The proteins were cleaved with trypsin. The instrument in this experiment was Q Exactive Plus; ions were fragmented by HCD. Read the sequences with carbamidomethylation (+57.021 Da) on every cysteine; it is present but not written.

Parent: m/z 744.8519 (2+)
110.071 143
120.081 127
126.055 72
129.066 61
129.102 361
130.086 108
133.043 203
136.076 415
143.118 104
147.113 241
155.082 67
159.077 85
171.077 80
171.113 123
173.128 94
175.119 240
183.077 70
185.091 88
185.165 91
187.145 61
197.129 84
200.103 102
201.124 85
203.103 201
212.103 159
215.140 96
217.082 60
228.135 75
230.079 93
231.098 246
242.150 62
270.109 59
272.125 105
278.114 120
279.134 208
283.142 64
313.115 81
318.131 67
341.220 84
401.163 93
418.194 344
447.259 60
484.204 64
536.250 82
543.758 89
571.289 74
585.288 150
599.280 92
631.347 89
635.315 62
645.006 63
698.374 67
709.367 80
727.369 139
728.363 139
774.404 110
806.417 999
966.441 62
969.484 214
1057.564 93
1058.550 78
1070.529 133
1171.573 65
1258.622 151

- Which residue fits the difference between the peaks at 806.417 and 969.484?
  With a residue mass of 163.063, tyrosine (Y) matches the gap of 163.067.

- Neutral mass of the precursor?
  It comes to 1487.689 Da, via (m/z − 1.00728) × 2.

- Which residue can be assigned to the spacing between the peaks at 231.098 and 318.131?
  The match is serine (S): gap 87.033, residue mass 87.032.

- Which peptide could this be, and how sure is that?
  1) TESTTYPSGYNLR: 0.99

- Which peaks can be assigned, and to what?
  136.08  immonium Y
175.12  y1
203.10  a2
231.10  b2
318.13  b3
401.16  b4-H2O
709.37  y6
806.42  y7
969.48  y8
1070.53  y9
1171.57  y10
1258.62  y11

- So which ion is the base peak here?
  The ion at m/z 806.417 is y7, corresponding to the last 7 residues (PSGYNLR), charge 1+.

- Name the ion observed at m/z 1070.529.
  Assignment for m/z 1070.529: y9, i.e. the last 9 residues (TYPSGYNLR), charge 1+.